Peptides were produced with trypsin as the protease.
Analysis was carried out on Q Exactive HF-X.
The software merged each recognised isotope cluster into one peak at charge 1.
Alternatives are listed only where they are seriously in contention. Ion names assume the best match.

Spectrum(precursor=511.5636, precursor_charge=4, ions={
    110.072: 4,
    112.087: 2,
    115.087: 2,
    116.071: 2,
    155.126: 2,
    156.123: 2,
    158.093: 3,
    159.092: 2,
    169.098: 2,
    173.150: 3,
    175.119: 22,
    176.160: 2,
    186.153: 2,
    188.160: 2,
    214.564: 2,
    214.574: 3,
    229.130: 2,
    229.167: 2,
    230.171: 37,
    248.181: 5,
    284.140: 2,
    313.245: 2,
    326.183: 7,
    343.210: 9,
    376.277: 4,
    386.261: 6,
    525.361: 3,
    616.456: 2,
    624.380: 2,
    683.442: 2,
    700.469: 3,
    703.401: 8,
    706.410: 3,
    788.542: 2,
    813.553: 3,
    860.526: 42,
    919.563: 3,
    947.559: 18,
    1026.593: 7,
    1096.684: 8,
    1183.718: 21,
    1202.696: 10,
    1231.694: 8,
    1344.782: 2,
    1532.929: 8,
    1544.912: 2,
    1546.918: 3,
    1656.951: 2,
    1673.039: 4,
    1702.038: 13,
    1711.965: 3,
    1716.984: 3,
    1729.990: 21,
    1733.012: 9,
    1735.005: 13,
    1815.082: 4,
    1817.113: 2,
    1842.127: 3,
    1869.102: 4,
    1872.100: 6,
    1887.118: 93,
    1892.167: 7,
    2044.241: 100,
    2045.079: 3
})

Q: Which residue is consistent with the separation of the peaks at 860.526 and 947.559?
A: The interval measures 87.033 and matches serine (S), residue mass 87.032.

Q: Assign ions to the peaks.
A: 175.119 [y1+ +R]; 343.210 [y3+ +PA]; 700.469 [y4+ +K[TMT6plex]]; 813.553 [y5+ +I]; 1096.684 [y7+ +PW]; 1183.718 [y8+ +S]; 860.526 [b4+]; 947.559 [b5+ +S]; 158.093 [y1-NH3+]; 229.130 [y2-NH3+]; 326.183 [y3-NH3+]; 683.442 [y4-NH3+]; 1026.593 [b6-H2O+]; 616.456 [a2+]; 919.563 [a5+]; 112.087 [immonium R-NH3]; 159.092 [immonium W]; 230.171 [whole tag]

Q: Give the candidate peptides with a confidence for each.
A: [TMT6plex]-GK[TMT6plex]TDSPWIK[TMT6plex]PAR, firm

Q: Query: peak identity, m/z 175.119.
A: The peak at m/z 175.119 is y1+: the last residue (R), charge 1+.